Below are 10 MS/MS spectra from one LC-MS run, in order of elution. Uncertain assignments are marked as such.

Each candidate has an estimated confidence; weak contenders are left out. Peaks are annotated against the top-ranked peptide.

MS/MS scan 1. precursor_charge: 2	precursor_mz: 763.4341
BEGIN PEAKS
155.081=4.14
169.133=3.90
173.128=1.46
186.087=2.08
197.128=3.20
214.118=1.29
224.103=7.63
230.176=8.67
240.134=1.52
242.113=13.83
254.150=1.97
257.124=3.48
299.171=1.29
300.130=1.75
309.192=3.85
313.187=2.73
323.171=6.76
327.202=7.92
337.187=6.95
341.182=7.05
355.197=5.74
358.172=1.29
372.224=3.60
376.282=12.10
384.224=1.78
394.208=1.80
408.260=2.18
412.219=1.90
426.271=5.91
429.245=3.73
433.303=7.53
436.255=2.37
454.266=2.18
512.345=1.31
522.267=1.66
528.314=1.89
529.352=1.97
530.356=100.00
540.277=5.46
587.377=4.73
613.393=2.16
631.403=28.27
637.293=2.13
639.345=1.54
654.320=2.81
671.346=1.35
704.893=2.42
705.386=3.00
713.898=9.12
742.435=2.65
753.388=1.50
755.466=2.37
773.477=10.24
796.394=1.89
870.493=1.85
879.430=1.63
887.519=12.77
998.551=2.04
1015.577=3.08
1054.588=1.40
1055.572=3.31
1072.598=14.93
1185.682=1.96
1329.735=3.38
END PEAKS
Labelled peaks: no ion series assigned
Proposed sequence: no reliable match

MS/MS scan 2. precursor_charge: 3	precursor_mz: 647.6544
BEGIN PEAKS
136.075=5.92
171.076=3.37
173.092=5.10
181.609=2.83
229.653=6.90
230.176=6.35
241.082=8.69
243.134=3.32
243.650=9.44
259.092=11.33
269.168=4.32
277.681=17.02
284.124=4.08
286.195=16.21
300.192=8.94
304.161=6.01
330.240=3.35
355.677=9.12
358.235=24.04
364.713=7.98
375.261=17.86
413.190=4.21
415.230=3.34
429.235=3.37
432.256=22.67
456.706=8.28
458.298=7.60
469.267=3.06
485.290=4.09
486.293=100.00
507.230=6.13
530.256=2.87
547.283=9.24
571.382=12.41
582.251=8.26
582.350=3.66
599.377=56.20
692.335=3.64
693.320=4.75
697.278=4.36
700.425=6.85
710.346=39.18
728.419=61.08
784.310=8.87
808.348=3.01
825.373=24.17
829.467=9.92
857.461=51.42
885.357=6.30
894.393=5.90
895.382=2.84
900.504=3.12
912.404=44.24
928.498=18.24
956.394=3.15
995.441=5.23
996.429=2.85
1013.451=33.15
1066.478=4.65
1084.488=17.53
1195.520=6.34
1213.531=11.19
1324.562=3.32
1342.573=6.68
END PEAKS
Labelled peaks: no ion series assigned
Proposed sequence: unidentified

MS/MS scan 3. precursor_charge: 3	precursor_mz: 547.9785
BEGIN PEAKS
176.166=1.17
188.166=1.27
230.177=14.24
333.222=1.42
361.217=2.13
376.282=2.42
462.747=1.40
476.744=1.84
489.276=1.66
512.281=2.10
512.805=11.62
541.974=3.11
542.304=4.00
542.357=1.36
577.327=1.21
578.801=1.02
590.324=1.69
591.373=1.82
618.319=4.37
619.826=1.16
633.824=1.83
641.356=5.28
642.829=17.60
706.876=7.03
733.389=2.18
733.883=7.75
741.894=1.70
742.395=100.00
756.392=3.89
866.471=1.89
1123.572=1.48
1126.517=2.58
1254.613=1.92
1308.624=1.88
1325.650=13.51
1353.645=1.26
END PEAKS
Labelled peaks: no ion series assigned
Proposed sequence: unknown

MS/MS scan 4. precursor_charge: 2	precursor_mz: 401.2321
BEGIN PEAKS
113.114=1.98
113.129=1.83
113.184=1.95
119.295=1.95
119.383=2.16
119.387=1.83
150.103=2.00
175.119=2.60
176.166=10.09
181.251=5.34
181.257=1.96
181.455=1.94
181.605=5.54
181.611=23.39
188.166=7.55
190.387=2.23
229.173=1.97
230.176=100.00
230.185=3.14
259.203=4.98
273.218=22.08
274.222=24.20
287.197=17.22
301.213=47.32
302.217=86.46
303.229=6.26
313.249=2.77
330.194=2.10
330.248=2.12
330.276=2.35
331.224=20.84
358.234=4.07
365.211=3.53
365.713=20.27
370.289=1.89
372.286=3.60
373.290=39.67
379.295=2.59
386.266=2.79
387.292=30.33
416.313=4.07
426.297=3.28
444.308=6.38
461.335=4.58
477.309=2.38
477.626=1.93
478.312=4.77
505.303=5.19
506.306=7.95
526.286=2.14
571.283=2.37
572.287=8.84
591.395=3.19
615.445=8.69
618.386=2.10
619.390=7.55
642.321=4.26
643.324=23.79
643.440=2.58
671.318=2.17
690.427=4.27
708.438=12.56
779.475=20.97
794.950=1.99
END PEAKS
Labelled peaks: no ion series assigned
Proposed sequence: unassigned

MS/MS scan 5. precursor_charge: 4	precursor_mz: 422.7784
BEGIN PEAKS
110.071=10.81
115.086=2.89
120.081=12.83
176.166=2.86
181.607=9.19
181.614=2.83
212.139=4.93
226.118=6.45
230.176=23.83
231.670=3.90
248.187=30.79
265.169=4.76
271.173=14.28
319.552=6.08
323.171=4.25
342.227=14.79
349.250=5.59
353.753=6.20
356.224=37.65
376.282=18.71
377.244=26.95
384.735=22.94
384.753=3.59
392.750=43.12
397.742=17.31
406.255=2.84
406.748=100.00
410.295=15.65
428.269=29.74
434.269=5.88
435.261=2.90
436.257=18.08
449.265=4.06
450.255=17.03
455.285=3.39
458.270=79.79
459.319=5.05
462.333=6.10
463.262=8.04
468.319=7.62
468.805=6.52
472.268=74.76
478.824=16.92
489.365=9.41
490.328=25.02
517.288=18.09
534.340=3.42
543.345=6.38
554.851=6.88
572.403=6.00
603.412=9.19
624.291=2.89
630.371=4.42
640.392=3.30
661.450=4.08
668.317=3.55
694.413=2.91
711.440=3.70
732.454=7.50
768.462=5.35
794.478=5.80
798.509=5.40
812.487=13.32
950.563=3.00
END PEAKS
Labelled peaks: no ion series assigned
Proposed sequence: not identified

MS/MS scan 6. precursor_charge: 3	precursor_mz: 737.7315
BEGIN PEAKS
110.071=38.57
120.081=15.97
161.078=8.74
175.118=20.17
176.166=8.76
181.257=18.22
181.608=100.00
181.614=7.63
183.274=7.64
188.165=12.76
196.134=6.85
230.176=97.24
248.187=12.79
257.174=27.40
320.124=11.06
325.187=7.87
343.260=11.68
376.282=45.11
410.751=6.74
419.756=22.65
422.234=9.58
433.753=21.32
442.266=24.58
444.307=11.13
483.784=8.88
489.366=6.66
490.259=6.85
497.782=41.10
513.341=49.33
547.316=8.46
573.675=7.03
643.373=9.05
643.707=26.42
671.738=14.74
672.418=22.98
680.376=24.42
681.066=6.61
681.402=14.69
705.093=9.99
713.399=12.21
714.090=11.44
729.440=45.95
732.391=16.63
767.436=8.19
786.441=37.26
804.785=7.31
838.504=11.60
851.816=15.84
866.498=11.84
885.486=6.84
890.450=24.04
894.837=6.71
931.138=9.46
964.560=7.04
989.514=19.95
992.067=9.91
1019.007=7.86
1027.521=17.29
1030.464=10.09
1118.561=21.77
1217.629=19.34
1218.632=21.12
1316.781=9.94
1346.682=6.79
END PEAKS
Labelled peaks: no ion series assigned
Proposed sequence: unassigned

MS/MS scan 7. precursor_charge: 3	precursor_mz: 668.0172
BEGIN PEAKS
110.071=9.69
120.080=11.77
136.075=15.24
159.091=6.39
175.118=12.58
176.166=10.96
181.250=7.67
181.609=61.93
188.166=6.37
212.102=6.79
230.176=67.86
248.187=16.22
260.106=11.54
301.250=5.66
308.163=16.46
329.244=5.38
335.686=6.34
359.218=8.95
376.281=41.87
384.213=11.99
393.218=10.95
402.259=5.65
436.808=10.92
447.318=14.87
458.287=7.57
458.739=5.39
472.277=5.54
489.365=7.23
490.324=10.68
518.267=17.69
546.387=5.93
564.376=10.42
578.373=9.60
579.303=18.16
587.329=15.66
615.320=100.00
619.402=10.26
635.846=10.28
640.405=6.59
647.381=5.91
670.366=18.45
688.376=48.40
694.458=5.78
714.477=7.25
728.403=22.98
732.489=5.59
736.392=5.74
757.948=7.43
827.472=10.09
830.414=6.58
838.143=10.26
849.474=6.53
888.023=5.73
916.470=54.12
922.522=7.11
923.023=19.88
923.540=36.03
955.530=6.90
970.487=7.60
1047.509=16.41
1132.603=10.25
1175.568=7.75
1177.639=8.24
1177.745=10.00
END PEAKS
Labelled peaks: no ion series assigned
Proposed sequence: unidentified

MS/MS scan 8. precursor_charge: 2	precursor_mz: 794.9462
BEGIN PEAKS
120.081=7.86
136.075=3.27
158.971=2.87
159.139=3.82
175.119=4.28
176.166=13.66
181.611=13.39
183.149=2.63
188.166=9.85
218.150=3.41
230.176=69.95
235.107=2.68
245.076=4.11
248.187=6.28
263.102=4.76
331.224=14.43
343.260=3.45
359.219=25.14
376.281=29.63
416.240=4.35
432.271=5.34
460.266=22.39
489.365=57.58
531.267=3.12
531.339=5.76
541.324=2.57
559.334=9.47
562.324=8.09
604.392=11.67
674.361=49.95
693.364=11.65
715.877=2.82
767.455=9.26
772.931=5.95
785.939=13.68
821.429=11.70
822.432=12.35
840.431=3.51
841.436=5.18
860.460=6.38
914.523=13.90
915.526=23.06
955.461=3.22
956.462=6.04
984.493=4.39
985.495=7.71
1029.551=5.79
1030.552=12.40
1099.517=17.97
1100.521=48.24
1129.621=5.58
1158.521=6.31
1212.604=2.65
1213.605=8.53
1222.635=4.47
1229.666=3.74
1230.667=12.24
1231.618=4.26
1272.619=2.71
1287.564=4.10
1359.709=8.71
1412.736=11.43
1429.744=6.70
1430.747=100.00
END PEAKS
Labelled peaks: no ion series assigned
Proposed sequence: unidentified
Part of the spectrum fits: [TMT6plex]-ETVDFYDLK[TMT6plex], charge 2, m/z 794.44; its peaks: y4 (767.46) | b5 (821.43) | y5 (914.52) | b6 (984.49) | y6 (1029.55) | b7 (1099.52) | b8 (1212.60) | y8 (1229.67)

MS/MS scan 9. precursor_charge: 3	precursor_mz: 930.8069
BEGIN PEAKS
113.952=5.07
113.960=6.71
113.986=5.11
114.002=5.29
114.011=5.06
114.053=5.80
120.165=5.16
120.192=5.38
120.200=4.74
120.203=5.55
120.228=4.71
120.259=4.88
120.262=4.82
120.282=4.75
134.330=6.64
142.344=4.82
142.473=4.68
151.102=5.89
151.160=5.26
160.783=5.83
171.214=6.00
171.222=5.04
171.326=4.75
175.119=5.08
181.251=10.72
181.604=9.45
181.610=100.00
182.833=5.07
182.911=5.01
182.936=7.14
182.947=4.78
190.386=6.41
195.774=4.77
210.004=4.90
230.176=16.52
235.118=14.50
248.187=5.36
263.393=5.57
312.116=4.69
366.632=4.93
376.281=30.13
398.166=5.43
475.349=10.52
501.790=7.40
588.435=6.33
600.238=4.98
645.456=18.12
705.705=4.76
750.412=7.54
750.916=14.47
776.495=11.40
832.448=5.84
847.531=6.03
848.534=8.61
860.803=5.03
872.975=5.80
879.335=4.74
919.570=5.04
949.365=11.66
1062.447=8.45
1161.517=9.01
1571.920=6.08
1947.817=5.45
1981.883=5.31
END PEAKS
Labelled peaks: no ion series assigned
Proposed sequence: unknown

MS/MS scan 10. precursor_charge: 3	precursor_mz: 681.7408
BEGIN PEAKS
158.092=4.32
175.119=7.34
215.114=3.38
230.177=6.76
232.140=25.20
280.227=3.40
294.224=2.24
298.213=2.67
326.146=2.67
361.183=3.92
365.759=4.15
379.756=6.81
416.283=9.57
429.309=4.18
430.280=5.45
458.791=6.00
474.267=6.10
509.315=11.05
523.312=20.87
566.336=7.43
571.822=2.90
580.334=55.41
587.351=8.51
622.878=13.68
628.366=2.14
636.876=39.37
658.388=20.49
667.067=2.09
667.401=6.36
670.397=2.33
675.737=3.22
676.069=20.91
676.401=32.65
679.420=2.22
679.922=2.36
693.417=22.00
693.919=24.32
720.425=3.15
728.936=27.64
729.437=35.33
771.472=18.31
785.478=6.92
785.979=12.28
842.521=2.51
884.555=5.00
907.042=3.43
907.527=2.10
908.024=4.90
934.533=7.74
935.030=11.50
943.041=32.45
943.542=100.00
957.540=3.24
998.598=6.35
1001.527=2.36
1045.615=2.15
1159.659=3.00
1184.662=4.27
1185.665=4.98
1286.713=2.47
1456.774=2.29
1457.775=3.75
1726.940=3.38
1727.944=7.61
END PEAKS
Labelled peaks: no ion series assigned
Proposed sequence: none found

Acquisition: The sample is from Escherichia coli. Recorded for this sample: strain: DH5-alpha; material: cell lysate digest; medium: LB broth. Cleaved with trypsin. Instrument and fragmentation method: Orbitrap Fusion, HCD.